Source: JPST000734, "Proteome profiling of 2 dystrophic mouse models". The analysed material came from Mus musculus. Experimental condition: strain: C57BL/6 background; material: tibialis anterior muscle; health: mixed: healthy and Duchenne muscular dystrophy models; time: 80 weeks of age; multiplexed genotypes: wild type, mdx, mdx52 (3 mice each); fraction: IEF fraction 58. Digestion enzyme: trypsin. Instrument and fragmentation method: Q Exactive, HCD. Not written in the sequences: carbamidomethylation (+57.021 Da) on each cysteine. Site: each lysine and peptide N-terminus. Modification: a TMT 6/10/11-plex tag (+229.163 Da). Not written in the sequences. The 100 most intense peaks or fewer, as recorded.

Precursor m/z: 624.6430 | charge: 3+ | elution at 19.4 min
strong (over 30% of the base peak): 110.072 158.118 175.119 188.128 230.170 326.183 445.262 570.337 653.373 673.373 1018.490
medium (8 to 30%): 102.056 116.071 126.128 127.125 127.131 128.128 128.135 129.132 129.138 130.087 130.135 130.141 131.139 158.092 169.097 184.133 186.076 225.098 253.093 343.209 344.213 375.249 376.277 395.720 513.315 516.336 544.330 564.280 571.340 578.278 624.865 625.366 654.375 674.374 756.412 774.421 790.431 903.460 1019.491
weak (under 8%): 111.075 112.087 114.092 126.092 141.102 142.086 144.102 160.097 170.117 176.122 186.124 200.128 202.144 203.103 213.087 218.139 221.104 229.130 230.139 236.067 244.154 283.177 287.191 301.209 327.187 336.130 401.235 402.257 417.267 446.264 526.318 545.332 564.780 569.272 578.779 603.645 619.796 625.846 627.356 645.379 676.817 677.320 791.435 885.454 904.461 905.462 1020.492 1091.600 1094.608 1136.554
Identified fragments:
* 175.119 = y1 +R
* 343.209 = y3 +PA
* 513.315 = y5 +GI
* 570.337 = y6 +G
* 287.191 = b1 +G
* 445.262 = b3 +GT
* 544.330 = b4 +V
* 673.373 = b5 +E
* 774.421 = b6 +T
* 903.460 = b7 +E
* 1018.490 = b8 +D
* 578.278 = b9^2 +H
* 158.092 = y1-17
* 229.130 = y2-17
* 326.183 = y3-17
* 653.373 = y7-64
* 790.431 = y8-64
* 905.462 = y9-64
* 526.318 = b4-18
* 756.412 = b6-18
* 885.454 = b7-18
* 569.272 = b9-18^2
* 417.267 = a3
* 516.336 = a4
* 645.379 = a5
* 141.102 = int(PA-28)
* 169.097 = int(PA)
* 225.098 = int(DH-28)
* 253.093 = int(DH)
* 102.056 = imm E
* 110.072 = imm H
* 112.087 = imm R-17
* 230.170 = cleaved tag
* 126.128 = reporter ion
* 127.125 = reporter ion
* 127.131 = reporter ion
* 128.128 = reporter ion
* 128.135 = reporter ion
* 129.132 = reporter ion
* 129.138 = reporter ion
* 130.135 = reporter ion
* 130.141 = reporter ion
* 131.139 = reporter ion
* 111.075 = imm H 13C
* 176.122 = y1 13C
* 327.187 = y3-17 13C
* 344.213 = y3 13C
* 446.264 = b3 13C
* 545.332 = b4 13C
* 571.340 = y6 13C
* 578.779 = b9^2 13C
* 654.375 = y7-64 13C
* 674.374 = b5 13C
* 791.435 = y8-64 13C
* 904.461 = b7 13C
* 1019.491 = b8 13C
* 1020.492 = b8 13C2
Rank 1: GGTVETEDHM(ox)GGIPAR (0.99)
PTMs: oxidation on M10 | Chemical formula: C74[13C]4H127N22[15N]O28S | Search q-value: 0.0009 | Residues the ladder does not order: G2-T3, G12-I13, P14-A15